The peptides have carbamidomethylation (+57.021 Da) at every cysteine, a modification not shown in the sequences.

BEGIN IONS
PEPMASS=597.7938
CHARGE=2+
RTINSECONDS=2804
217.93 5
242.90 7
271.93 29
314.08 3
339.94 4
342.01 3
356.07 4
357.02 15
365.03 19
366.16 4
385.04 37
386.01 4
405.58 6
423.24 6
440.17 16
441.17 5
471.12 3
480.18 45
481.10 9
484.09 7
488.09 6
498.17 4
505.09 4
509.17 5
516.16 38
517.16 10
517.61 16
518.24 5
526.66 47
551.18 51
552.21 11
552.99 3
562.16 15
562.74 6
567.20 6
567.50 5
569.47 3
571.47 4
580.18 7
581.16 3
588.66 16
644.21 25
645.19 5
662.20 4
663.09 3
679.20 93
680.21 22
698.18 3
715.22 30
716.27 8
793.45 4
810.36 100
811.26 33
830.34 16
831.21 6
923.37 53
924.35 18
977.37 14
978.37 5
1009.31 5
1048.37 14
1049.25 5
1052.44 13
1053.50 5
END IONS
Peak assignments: 217.93 is y2 +AK, 365.03 is y3 +F, 480.18 is y4 +D, 551.18 is y5 +A, 679.20 is y6 +Q, 810.36 is y7 +M, 405.58 is y7++, 923.37 is y8 +L, 1052.44 is y9 +E, 526.66 is y9++, 562.16 is y10++ +A, 271.93 is b3 +AAE, 385.04 is b4 +L, 516.16 is b5 +M, 644.21 is b6 +Q, 715.22 is b7 +A, 830.34 is b8 +D, 977.37 is b9 +F, 1048.37 is b10 +A, 662.20 is y6-NH3, 498.17 is b5-H2O, 698.18 is b7-NH3, 357.02 is a4, 588.66 is precursor-H2O++, 366.16 is y3 13C, 386.01 is b4 13C, 481.10 is y4 13C, 517.16 is b5 13C, 552.21 is y5 13C, 645.19 is b6 13C, 680.21 is y6 13C, 716.27 is b7 13C, 811.26 is y7 13C, 831.21 is b8 13C, 924.35 is y8 13C, 978.37 is b9 13C, 1049.25 is b10 13C, 1053.50 is y9 13C
Candidate: AAELMQADFAK (prob. 99%)
Theoretical neutral mass: 1193.5751 Da
Error: -1.7 ppm
Backbone bonds with an ion: 10 of 10

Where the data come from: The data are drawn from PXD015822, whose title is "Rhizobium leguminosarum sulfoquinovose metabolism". The analysed material came from Rhizobium cf. leguminosarum. Sample details: material: whole cell lysate; treatment: sulfoquinovose. The peptides result from digestion with trypsin. The fragmentation method was CID, and the measurements were made on LTQ Orbitrap Elite. Fragment tolerance: 0.5 m/z.